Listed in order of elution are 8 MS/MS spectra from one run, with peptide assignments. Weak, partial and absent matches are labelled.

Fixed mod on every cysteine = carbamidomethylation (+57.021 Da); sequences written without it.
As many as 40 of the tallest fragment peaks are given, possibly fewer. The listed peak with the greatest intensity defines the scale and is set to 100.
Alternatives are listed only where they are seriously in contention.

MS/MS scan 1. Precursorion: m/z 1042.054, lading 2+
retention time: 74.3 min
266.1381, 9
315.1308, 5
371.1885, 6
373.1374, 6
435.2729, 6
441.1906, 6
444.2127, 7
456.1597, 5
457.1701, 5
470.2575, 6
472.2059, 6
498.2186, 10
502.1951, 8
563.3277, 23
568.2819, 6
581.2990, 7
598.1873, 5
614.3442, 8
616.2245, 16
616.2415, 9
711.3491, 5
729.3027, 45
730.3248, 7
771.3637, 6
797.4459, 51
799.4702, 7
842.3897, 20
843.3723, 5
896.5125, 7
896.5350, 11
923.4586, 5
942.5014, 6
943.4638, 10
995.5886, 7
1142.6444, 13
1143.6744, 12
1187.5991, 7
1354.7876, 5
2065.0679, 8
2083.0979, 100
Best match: DAADGADLLVFVVPHQFIR
Posterior probability: 99%
Labelled peaks:
266.1381, 9 (unassigned)
315.1308, 5 (internal AADG)
371.1885, 6 (unassigned)
373.1374, 6 (b_4)
435.2729, 6 (y_3)
441.1906, 6 (unassigned)
444.2127, 7 (unassigned)
456.1597, 5 (unassigned)
457.1701, 5 (unassigned)
470.2575, 6 (unassigned)
472.2059, 6 (unassigned)
498.2186, 10 (unassigned)
502.1951, 8 (unassigned)
563.3277, 23 (y_4)
568.2819, 6 (unassigned)
581.2990, 7 (unassigned)
598.1873, 5 (unassigned)
614.3442, 8 (unassigned)
616.2245, 16 (b_7)
616.2415, 9 (unassigned)
711.3491, 5 (unassigned)
729.3027, 45 (b_8)
730.3248, 7 (unassigned)
771.3637, 6 (unassigned)
797.4459, 51 (y_6)
799.4702, 7 (unassigned)
842.3897, 20 (b_9)
843.3723, 5 (unassigned)
896.5125, 7 (y_7)
896.5350, 11 (unassigned)
923.4586, 5 (b_10-H2O)
942.5014, 6 (unassigned)
943.4638, 10 (unassigned)
995.5886, 7 (y_8)
1142.6444, 13 (y_9)
1143.6744, 12 (unassigned)
1187.5991, 7 (b_12)
1354.7876, 5 (y_11)
2065.0679, 8 (unassigned)
2083.0979, 100 (prec)

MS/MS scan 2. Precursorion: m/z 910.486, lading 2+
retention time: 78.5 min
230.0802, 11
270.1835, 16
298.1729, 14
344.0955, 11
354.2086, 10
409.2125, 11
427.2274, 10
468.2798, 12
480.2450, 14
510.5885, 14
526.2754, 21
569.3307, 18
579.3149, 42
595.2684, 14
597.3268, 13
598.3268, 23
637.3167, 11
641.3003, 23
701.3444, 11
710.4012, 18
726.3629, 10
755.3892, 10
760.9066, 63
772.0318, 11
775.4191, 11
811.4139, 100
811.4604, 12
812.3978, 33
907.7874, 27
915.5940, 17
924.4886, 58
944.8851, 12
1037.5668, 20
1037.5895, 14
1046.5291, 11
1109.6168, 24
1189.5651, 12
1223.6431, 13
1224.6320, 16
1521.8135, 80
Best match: GLEPTVDALIGIDGFFR
Posterior probability: 90%
Labelled peaks:
230.0802, 11 (unassigned)
270.1835, 16 (unassigned)
298.1729, 14 (internal PTV)
344.0955, 11 (unassigned)
354.2086, 10 (unassigned)
409.2125, 11 (unassigned)
427.2274, 10 (unassigned)
468.2798, 12 (unassigned)
480.2450, 14 (b_5-H2O)
510.5885, 14 (unassigned)
526.2754, 21 (y_4)
569.3307, 18 (a_6)
579.3149, 42 (b_6-H2O)
595.2684, 14 (unassigned)
597.3268, 13 (b_6)
598.3268, 23 (unassigned)
637.3167, 11 (unassigned)
641.3003, 23 (y_5)
701.3444, 11 (unassigned)
710.4012, 18 (unassigned)
726.3629, 10 (unassigned)
755.3892, 10 (unassigned)
760.9066, 63 (y_14++)
772.0318, 11 (unassigned)
775.4191, 11 (unassigned)
811.4139, 100 (y_7)
811.4604, 12 (unassigned)
812.3978, 33 (unassigned)
907.7874, 27 (unassigned)
915.5940, 17 (unassigned)
924.4886, 58 (y_8)
944.8851, 12 (unassigned)
1037.5668, 20 (y_9)
1037.5895, 14 (unassigned)
1046.5291, 11 (unassigned)
1109.6168, 24 (unassigned)
1189.5651, 12 (unassigned)
1223.6431, 13 (y_11)
1224.6320, 16 (unassigned)
1521.8135, 80 (unassigned)

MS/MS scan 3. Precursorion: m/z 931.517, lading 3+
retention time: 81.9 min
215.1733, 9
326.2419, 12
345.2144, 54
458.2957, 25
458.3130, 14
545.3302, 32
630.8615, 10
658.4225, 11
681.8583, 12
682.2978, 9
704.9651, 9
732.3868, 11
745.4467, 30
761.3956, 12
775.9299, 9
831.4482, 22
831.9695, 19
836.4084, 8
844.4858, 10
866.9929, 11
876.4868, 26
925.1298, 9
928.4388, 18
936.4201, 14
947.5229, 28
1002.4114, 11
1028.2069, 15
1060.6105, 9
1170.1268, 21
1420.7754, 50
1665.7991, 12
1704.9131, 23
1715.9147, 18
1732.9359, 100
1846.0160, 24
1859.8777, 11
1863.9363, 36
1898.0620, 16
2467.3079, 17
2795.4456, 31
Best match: IVLQGTNMAHLLELQALAMSLSLPTK
Posterior probability: 90%
Labelled peaks:
215.1733, 9 (unassigned)
326.2419, 12 (b_3)
345.2144, 54 (y_3)
458.2957, 25 (y_4)
458.3130, 14 (unassigned)
545.3302, 32 (y_5)
630.8615, 10 (unassigned)
658.4225, 11 (y_6)
681.8583, 12 (unassigned)
682.2978, 9 (unassigned)
704.9651, 9 (unassigned)
732.3868, 11 (unassigned)
745.4467, 30 (y_7)
761.3956, 12 (unassigned)
775.9299, 9 (unassigned)
831.4482, 22 (b_15++)
831.9695, 19 (unassigned)
836.4084, 8 (unassigned)
844.4858, 10 (unassigned)
866.9929, 11 (unassigned)
876.4868, 26 (y_8)
925.1298, 9 (unassigned)
928.4388, 18 (unassigned)
936.4201, 14 (unassigned)
947.5229, 28 (y_9)
1002.4114, 11 (unassigned)
1028.2069, 15 (unassigned)
1060.6105, 9 (y_10)
1170.1268, 21 (y_22++)
1420.7754, 50 (b_13)
1665.7991, 12 (unassigned)
1704.9131, 23 (unassigned)
1715.9147, 18 (b_16-NH3)
1732.9359, 100 (b_16)
1846.0160, 24 (b_17)
1859.8777, 11 (unassigned)
1863.9363, 36 (unassigned)
1898.0620, 16 (unassigned)
2467.3079, 17 (y_23)
2795.4456, 31 (unassigned)

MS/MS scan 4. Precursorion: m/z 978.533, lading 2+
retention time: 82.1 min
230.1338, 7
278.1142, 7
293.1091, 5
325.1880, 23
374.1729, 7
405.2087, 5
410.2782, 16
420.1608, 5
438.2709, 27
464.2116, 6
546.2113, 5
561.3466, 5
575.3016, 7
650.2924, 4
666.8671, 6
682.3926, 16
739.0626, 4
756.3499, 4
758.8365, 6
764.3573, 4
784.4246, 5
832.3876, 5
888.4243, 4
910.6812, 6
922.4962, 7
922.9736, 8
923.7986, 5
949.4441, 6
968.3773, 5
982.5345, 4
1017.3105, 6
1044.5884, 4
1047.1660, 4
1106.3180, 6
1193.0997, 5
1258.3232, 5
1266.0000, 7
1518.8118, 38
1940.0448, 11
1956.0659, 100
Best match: LPNIPFETIQALDVVMR
Posterior probability: 90%
Labelled peaks:
230.1338, 7 (unassigned)
278.1142, 7 (unassigned)
293.1091, 5 (unassigned)
325.1880, 23 (b_3)
374.1729, 7 (internal PFE)
405.2087, 5 (unassigned)
410.2782, 16 (a_4)
420.1608, 5 (unassigned)
438.2709, 27 (b_4)
464.2116, 6 (unassigned)
546.2113, 5 (unassigned)
561.3466, 5 (unassigned)
575.3016, 7 (unassigned)
650.2924, 4 (unassigned)
666.8671, 6 (unassigned)
682.3926, 16 (b_6)
739.0626, 4 (unassigned)
756.3499, 4 (unassigned)
758.8365, 6 (unassigned)
764.3573, 4 (unassigned)
784.4246, 5 (unassigned)
832.3876, 5 (unassigned)
888.4243, 4 (unassigned)
910.6812, 6 (unassigned)
922.4962, 7 (unassigned)
922.9736, 8 (unassigned)
923.7986, 5 (unassigned)
949.4441, 6 (unassigned)
968.3773, 5 (unassigned)
982.5345, 4 (unassigned)
1017.3105, 6 (unassigned)
1044.5884, 4 (y_9)
1047.1660, 4 (unassigned)
1106.3180, 6 (unassigned)
1193.0997, 5 (unassigned)
1258.3232, 5 (unassigned)
1266.0000, 7 (unassigned)
1518.8118, 38 (y_13)
1940.0448, 11 (unassigned)
1956.0659, 100 (prec)

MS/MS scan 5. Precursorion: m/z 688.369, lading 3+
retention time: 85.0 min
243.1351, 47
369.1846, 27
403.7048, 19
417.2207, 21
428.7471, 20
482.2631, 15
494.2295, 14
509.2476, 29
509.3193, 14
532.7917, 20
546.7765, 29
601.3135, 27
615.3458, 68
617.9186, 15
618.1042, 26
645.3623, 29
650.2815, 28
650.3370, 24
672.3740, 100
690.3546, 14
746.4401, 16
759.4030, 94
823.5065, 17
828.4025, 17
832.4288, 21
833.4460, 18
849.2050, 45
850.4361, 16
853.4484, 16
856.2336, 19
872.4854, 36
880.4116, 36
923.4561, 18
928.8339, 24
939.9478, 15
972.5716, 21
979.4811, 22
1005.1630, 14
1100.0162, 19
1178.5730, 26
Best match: DGHNLISLLEVLSGETLPR
Posterior probability: 90%
Labelled peaks:
243.1351, 47 (unassigned)
369.1846, 27 (b_7++)
403.7048, 19 (unassigned)
417.2207, 21 (unassigned)
428.7471, 20 (unassigned)
482.2631, 15 (b_9++)
494.2295, 14 (unassigned)
509.2476, 29 (unassigned)
509.3193, 14 (unassigned)
532.7917, 20 (unassigned)
546.7765, 29 (unassigned)
601.3135, 27 (unassigned)
615.3458, 68 (y_5)
617.9186, 15 (unassigned)
618.1042, 26 (unassigned)
645.3623, 29 (unassigned)
650.2815, 28 (unassigned)
650.3370, 24 (b_6)
672.3740, 100 (y_6)
690.3546, 14 (unassigned)
746.4401, 16 (unassigned)
759.4030, 94 (y_7)
823.5065, 17 (unassigned)
828.4025, 17 (unassigned)
832.4288, 21 (b_8-H2O)
833.4460, 18 (unassigned)
849.2050, 45 (unassigned)
850.4361, 16 (b_8)
853.4484, 16 (unassigned)
856.2336, 19 (unassigned)
872.4854, 36 (y_8)
880.4116, 36 (unassigned)
923.4561, 18 (unassigned)
928.8339, 24 (unassigned)
939.9478, 15 (unassigned)
972.5716, 21 (unassigned)
979.4811, 22 (unassigned)
1005.1630, 14 (unassigned)
1100.0162, 19 (unassigned)
1178.5730, 26 (unassigned)

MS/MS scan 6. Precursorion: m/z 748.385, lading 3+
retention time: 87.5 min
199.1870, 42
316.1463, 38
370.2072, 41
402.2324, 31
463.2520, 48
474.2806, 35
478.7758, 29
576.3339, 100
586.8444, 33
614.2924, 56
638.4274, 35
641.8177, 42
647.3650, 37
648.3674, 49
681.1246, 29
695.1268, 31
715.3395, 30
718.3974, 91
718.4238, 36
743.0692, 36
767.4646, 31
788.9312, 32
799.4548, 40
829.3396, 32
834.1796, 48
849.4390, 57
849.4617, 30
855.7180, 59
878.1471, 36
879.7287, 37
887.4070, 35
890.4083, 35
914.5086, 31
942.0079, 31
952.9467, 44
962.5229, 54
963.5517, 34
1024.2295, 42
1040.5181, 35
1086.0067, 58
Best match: VSQMVSYFEPLIMAAIGTASK
Posterior probability: 90%
Labelled peaks:
199.1870, 42 (unassigned)
316.1463, 38 (unassigned)
370.2072, 41 (unassigned)
402.2324, 31 (unassigned)
463.2520, 48 (y_5)
474.2806, 35 (unassigned)
478.7758, 29 (unassigned)
576.3339, 100 (y_6)
586.8444, 33 (y_12++)
614.2924, 56 (b_6-H2O)
638.4274, 35 (unassigned)
641.8177, 42 (unassigned)
647.3650, 37 (y_7)
648.3674, 49 (unassigned)
681.1246, 29 (unassigned)
695.1268, 31 (unassigned)
715.3395, 30 (unassigned)
718.3974, 91 (y_8)
718.4238, 36 (unassigned)
743.0692, 36 (unassigned)
767.4646, 31 (unassigned)
788.9312, 32 (unassigned)
799.4548, 40 (unassigned)
829.3396, 32 (unassigned)
834.1796, 48 (unassigned)
849.4390, 57 (y_9)
849.4617, 30 (unassigned)
855.7180, 59 (unassigned)
878.1471, 36 (unassigned)
879.7287, 37 (unassigned)
887.4070, 35 (unassigned)
890.4083, 35 (unassigned)
914.5086, 31 (unassigned)
942.0079, 31 (unassigned)
952.9467, 44 (unassigned)
962.5229, 54 (y_10)
963.5517, 34 (unassigned)
1024.2295, 42 (unassigned)
1040.5181, 35 (unassigned)
1086.0067, 58 (unassigned)

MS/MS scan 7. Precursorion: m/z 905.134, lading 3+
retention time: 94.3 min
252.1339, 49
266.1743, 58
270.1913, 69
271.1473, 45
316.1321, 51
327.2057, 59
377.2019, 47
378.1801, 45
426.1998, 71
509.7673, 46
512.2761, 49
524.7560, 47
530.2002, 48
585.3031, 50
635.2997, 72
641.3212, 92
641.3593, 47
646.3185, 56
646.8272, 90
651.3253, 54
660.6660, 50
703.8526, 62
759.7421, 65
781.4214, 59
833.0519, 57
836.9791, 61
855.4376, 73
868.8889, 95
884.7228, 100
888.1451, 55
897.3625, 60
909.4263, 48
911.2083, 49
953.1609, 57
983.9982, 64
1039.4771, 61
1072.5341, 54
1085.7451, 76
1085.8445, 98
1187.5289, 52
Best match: LTAYEAVAEGFPATLITDSMAALAMR
Posterior probability: 50%
Labelled peaks:
252.1339, 49 (unassigned)
266.1743, 58 (unassigned)
270.1913, 69 (unassigned)
271.1473, 45 (unassigned)
316.1321, 51 (unassigned)
327.2057, 59 (unassigned)
377.2019, 47 (y_3)
378.1801, 45 (unassigned)
426.1998, 71 (unassigned)
509.7673, 46 (unassigned)
512.2761, 49 (unassigned)
524.7560, 47 (y_10-H2O++)
530.2002, 48 (unassigned)
585.3031, 50 (unassigned)
635.2997, 72 (unassigned)
641.3212, 92 (unassigned)
641.3593, 47 (unassigned)
646.3185, 56 (unassigned)
646.8272, 90 (y_12++)
651.3253, 54 (unassigned)
660.6660, 50 (unassigned)
703.8526, 62 (unassigned)
759.7421, 65 (unassigned)
781.4214, 59 (y_15++)
833.0519, 57 (unassigned)
836.9791, 61 (unassigned)
855.4376, 73 (unassigned)
868.8889, 95 (unassigned)
884.7228, 100 (unassigned)
888.1451, 55 (unassigned)
897.3625, 60 (unassigned)
909.4263, 48 (unassigned)
911.2083, 49 (unassigned)
953.1609, 57 (unassigned)
983.9982, 64 (unassigned)
1039.4771, 61 (unassigned)
1072.5341, 54 (unassigned)
1085.7451, 76 (unassigned)
1085.8445, 98 (unassigned)
1187.5289, 52 (unassigned)

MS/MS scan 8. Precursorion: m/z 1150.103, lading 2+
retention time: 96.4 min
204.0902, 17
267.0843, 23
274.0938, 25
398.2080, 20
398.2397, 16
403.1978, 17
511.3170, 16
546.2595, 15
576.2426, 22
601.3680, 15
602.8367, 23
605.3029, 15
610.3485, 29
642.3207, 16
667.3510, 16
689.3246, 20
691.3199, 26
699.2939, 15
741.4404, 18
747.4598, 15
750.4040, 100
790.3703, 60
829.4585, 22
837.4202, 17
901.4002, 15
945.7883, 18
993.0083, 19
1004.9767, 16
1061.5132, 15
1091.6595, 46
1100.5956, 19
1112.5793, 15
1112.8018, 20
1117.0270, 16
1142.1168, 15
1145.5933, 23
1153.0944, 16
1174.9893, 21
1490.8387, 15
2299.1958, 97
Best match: VLMGGGLLEDAVVAAITAMNEPK
Posterior probability: 60%
Labelled peaks:
204.0902, 17 (unassigned)
267.0843, 23 (unassigned)
274.0938, 25 (unassigned)
398.2080, 20 (unassigned)
398.2397, 16 (unassigned)
403.1978, 17 (unassigned)
511.3170, 16 (unassigned)
546.2595, 15 (unassigned)
576.2426, 22 (unassigned)
601.3680, 15 (unassigned)
602.8367, 23 (unassigned)
605.3029, 15 (unassigned)
610.3485, 29 (b_7-H2O)
642.3207, 16 (unassigned)
667.3510, 16 (unassigned)
689.3246, 20 (y_6)
691.3199, 26 (unassigned)
699.2939, 15 (unassigned)
741.4404, 18 (b_8)
747.4598, 15 (unassigned)
750.4040, 100 (unassigned)
790.3703, 60 (y_7)
829.4585, 22 (unassigned)
837.4202, 17 (unassigned)
901.4002, 15 (unassigned)
945.7883, 18 (unassigned)
993.0083, 19 (unassigned)
1004.9767, 16 (unassigned)
1061.5132, 15 (unassigned)
1091.6595, 46 (unassigned)
1100.5956, 19 (unassigned)
1112.5793, 15 (unassigned)
1112.8018, 20 (unassigned)
1117.0270, 16 (unassigned)
1142.1168, 15 (unassigned)
1145.5933, 23 (unassigned)
1153.0944, 16 (unassigned)
1174.9893, 21 (unassigned)
1490.8387, 15 (unassigned)
2299.1958, 97 (prec)

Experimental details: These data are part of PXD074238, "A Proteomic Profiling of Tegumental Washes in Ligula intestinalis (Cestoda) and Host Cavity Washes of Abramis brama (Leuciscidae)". Sample conditions: extract: PBS wash with protease inhibitors. Proteolysis: trypsin. MS/MS acquired on timsTOF Pro.